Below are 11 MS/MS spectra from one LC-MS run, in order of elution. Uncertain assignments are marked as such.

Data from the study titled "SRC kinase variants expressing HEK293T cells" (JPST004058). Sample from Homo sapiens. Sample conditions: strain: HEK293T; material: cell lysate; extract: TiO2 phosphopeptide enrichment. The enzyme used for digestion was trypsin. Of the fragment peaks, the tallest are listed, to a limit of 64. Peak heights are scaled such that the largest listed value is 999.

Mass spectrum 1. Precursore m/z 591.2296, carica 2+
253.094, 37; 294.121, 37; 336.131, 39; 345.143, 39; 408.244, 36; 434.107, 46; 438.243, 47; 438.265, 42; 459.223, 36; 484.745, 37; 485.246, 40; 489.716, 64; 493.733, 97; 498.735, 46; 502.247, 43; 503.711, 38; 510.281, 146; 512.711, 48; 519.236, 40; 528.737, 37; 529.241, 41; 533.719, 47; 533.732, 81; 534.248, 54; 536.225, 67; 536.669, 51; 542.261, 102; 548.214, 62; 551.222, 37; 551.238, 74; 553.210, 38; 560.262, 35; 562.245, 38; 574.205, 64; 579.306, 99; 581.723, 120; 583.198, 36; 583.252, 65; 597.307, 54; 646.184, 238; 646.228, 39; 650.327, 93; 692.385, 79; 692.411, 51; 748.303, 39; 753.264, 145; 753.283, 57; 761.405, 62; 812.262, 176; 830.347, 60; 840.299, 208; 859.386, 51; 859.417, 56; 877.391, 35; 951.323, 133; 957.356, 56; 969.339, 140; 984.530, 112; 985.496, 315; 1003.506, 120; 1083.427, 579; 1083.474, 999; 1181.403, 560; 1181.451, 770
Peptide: S(ph)HSLS(ph)PTHR
P(correct): 0.70
Alternative assignments: SHS(ph)LS(ph)PTHR - 0.10; S(ph)HS(ph)LSPTHR - 0.05
Peak labels for the leading candidate:
b(4) 2+: 253.094
b(3)-H3PO4: 294.121
b(6)-H3PO4 2+: 336.131
y(4): 510.281
b(5)-H3PO4: 574.205
y(5)-H3PO4: 579.306
y(6)-H3PO4: 692.385
y(7)-H2O: 859.386
y(7): 877.391
p: 1181.451

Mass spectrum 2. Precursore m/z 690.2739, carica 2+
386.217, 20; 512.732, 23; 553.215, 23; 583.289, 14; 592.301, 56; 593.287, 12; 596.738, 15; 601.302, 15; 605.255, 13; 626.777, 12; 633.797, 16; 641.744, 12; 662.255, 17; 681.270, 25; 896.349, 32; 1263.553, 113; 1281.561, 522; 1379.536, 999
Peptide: TSS(ph)SERVS(ph)PGGR
P(correct): 0.30
Alternative assignments: TS(ph)SSERVS(ph)PGGR - 0.30; T(ph)SSSERVS(ph)PGGR - 0.25
Peak labels for the leading candidate:
y(4): 386.217
y(9) 2+: 512.732
y(5): 553.215
p-H2O 2+: 681.270
b(8)-H3PO4: 896.349
p: 1379.536

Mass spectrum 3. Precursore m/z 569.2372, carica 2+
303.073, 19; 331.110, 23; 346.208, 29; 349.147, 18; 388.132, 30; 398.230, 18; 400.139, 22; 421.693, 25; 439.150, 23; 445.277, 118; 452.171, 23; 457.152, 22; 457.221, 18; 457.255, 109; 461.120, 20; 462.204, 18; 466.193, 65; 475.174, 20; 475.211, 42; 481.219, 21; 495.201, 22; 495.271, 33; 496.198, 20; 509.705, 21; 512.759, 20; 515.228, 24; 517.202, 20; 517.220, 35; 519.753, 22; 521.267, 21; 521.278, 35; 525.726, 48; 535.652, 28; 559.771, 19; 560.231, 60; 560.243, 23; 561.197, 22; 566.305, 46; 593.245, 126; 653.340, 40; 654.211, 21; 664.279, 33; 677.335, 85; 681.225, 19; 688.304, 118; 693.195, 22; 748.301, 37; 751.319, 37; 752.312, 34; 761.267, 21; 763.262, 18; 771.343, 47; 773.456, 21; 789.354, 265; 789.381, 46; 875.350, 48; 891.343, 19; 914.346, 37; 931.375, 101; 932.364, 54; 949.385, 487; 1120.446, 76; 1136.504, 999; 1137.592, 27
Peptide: STC(cam)TY(ph)VGAAK
P(correct): 0.99
Peak labels:
b(3)-H2O: 331.110
y(4): 346.208
y(5): 445.277
y(8)-H2O 2+: 466.193
y(9)-NH3 2+: 517.202
p-H2O 2+: 560.231
y(6): 688.304
b(5): 693.195
y(7)-H2O: 771.343
y(7): 789.354
y(8)-H2O: 931.375
y(8)-NH3: 932.364
y(8): 949.385

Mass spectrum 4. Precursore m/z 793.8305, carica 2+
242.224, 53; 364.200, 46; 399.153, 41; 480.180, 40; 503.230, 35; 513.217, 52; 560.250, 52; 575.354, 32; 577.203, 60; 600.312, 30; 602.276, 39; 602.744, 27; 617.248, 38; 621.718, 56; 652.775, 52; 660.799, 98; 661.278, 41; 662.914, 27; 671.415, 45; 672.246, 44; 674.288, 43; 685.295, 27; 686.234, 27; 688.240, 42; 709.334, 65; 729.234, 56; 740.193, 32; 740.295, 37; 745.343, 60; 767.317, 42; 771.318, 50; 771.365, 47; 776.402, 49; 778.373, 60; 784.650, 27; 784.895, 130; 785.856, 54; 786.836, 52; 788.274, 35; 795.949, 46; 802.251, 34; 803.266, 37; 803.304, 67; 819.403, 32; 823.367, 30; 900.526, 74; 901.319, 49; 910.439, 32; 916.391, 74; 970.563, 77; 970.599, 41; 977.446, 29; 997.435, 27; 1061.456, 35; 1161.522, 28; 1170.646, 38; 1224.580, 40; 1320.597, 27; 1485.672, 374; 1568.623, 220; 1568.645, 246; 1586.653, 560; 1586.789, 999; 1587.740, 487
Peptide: EHC(cam)VC(cam)VQGNY(ph)IK
P(correct): 0.90
Peak labels:
y(3): 503.230
y(5): 674.288
b(5): 686.234
y(8): 1061.456
p: 1586.653

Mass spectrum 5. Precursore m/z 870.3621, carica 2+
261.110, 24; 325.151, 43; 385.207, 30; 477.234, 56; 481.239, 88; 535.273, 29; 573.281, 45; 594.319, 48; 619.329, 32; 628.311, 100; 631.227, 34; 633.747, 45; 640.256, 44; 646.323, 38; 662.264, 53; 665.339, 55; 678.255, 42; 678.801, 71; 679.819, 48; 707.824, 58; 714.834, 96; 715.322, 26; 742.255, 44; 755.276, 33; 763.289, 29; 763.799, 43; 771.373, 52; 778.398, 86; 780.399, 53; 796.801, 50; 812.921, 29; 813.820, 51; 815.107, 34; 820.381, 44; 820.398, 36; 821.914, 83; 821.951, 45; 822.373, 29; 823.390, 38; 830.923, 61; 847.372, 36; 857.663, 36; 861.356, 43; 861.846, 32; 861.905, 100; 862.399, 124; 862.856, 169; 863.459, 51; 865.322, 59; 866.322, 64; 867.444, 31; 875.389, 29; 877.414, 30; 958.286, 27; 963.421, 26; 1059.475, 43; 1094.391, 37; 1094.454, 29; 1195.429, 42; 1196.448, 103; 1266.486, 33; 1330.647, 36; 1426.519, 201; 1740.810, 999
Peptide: ITVC(cam)ATNDSY(ph)QMTR
P(correct): 0.95
Peak labels:
y(4): 535.273
b(6)-H2O: 628.311
y(10) 2+: 633.747
b(6): 646.323
y(12) 2+: 763.289
y(13) 2+: 813.820
p-H2O 2+: 861.356
p-NH3 2+: 861.846
y(6): 865.322
y(6) isotope: 866.322
b(8): 875.389
y(8): 1094.391
y(9): 1195.429
y(10): 1266.486
y(11): 1426.519

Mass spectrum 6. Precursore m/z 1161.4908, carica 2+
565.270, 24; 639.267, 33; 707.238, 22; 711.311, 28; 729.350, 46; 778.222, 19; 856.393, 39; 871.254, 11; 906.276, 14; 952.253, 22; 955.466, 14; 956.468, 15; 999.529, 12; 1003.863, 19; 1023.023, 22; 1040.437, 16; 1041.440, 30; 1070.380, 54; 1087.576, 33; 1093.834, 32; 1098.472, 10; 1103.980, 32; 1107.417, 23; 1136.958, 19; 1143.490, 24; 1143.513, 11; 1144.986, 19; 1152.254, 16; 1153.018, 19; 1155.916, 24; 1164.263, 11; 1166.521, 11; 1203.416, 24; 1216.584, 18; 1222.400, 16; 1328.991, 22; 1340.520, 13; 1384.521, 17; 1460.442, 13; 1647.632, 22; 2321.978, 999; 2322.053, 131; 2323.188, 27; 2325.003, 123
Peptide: QDSSTGSY(ph)SINFVQNPNNNR
P(correct): 0.40
Alternative assignments: QDSSTGS(ph)YSINFVQNPNNNR - 0.05
Peak labels for the leading candidate:
y(6)-NH3: 711.311
y(7): 856.393
b(8): 906.276
y(8): 955.466
y(8) isotope: 956.468
b(11)-NH3: 1203.416
y(10): 1216.584
p: 2321.978

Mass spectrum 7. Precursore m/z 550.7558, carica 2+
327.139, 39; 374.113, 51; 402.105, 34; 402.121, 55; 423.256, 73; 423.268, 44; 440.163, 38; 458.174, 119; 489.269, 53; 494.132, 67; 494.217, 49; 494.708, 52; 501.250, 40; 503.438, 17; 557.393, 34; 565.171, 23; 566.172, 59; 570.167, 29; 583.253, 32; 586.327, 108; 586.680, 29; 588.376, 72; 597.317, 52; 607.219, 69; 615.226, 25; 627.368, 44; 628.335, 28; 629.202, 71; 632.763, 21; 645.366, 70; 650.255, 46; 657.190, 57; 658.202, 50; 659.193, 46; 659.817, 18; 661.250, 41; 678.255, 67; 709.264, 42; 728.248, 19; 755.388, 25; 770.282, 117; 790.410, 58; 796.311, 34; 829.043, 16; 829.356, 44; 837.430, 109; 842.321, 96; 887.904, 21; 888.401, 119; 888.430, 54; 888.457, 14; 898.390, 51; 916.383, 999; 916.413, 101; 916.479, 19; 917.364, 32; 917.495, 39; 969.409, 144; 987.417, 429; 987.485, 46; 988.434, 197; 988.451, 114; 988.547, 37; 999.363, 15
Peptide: IASY(ph)YYLK
P(correct): 0.95
Alternative assignments: IASYY(ph)YLK - 0.05
Peak labels for the leading candidate:
int ASY(ph): 402.105
y(3): 423.256
int SY(ph)Y: 494.132
y(7) 2+: 494.217
int ASY(ph)Y: 565.171
int Y(ph)YY: 570.167
y(4): 586.327
a(5): 650.255
b(5): 678.255
y(5): 829.356
y(6)-H2O: 898.390
y(6): 916.383
y(7)-H2O: 969.409
y(7): 987.417

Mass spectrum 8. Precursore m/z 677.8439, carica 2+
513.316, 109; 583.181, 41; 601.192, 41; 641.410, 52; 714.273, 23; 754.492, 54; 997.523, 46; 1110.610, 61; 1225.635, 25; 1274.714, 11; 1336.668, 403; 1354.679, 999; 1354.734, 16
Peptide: EDLY(ph)LKPIQR
P(correct): 0.99
Peak labels:
y(4): 513.316
b(4)-H2O: 583.181
b(4): 601.192
y(5): 641.410
b(5): 714.273
y(6): 754.492
y(7): 997.523
y(8): 1110.610
y(9): 1225.635
p: 1354.679

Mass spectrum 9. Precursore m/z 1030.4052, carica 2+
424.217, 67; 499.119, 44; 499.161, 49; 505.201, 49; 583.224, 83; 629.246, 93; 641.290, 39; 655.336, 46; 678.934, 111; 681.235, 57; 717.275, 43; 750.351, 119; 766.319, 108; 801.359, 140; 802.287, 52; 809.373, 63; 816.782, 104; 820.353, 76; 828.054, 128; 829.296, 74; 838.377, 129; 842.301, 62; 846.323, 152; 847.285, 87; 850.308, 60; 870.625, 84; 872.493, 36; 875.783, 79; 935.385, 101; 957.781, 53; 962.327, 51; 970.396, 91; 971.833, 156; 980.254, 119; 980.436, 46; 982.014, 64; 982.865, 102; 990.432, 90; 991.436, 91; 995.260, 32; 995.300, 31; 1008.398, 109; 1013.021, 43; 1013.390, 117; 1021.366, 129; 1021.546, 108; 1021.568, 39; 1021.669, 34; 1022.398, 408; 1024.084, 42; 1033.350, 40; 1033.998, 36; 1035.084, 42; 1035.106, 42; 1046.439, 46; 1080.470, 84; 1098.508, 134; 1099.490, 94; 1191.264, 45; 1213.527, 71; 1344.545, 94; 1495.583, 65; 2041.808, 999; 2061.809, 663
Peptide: QSY(ph)GLSMDFNSPNDYNK
P(correct): 0.65
Alternative assignments: QS(ph)YGLSMDFNSPNDYNK - 0.15; QSYGLS(ph)MDFNSPNDYNK - 0.10
Peak labels for the leading candidate:
y(3): 424.217
b(4)-NH3: 499.119
y(6): 750.351
y(14) 2+: 801.359
y(7)-NH3: 820.353
b(7)-H2O: 829.296
b(8): 962.327
y(9)-H2O: 1080.470
y(10): 1213.527
y(11): 1344.545

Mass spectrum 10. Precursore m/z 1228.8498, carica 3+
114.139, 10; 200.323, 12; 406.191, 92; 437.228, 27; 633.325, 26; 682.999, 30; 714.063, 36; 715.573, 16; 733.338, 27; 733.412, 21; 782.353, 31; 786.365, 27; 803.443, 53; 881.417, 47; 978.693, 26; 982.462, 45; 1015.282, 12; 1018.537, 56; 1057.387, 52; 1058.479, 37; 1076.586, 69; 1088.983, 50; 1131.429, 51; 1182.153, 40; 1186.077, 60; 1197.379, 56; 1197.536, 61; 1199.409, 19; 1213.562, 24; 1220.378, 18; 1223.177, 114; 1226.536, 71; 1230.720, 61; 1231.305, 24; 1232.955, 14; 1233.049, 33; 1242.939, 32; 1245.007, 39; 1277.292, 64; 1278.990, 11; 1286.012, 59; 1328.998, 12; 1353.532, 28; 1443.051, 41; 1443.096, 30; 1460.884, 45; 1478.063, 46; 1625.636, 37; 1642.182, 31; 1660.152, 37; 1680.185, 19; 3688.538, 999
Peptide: AALLAQYADVT(ph)DEEDEADEKDDSGATTM(ox)NIGSDK
P(correct): 0.30
Alternative assignments: AALLAQY(ph)ADVTDEEDEADEKDDSGATTM(ox)NIGSDK - 0.20; AALLAQYADVTDEEDEADEKDDS(ph)GATTM(ox)NIGSDK - 0.10
Peak labels for the leading candidate:
y(4): 406.191
y(6): 633.325
y(8): 881.417
y(9): 982.462
b(11): 1197.536
p-NH3 3+: 1223.177
b(23)-H2O 2+: 1278.990
y(24)-H3PO4 2+: 1286.012
b(31)-NH3 2+: 1660.152

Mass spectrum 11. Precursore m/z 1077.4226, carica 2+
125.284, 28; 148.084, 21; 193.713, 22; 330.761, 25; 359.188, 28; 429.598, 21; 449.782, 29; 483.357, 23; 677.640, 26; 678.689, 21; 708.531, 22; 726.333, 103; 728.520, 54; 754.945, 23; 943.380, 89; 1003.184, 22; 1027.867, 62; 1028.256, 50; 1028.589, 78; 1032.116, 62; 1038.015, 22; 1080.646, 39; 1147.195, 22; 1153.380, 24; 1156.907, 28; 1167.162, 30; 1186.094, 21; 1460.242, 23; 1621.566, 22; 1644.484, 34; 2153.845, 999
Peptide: EEHLY(ph)C(cam)IWC(cam)GTAYEDK
P(correct): 0.60
Peak labels:
y(6): 726.333
y(8): 943.380
p: 2153.845